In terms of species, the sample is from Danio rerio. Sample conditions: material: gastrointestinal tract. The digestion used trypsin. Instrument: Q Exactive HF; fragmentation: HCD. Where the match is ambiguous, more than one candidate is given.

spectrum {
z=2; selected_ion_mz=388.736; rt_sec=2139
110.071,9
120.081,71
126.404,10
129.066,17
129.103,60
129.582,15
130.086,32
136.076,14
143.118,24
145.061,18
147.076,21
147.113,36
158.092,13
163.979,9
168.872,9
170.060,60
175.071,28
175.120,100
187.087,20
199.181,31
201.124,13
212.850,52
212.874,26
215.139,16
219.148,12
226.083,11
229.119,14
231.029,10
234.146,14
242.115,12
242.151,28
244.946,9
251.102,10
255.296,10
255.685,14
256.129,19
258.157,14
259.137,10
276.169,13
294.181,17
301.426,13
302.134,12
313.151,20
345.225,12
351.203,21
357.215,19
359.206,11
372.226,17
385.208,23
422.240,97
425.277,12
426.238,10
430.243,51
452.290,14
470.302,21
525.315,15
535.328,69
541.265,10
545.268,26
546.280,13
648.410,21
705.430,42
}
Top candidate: AGLIAGFK
Confidence in the match: 99%
Elemental formula: C37H61N9O9 | Share of listed intensity explained: 36% | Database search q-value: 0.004 | Protein match: Leucine-rich PPR motif-containing protein, mitochondrial (lrpprc, A0A8N1TT16) | Taxon: Danio rerio
Marked peaks: 422.240 is y4, 120.081 is imm. F, 535.328 is y5, 129.103 is y1-H2O, 705.430 is y7, 147.113 is y1, 130.086 is y1-NH3, 242.151 is b3, 351.203 is y3, 648.410 is y6, 294.181 is y2, 129.066 is b2, 276.169 is y2-H2O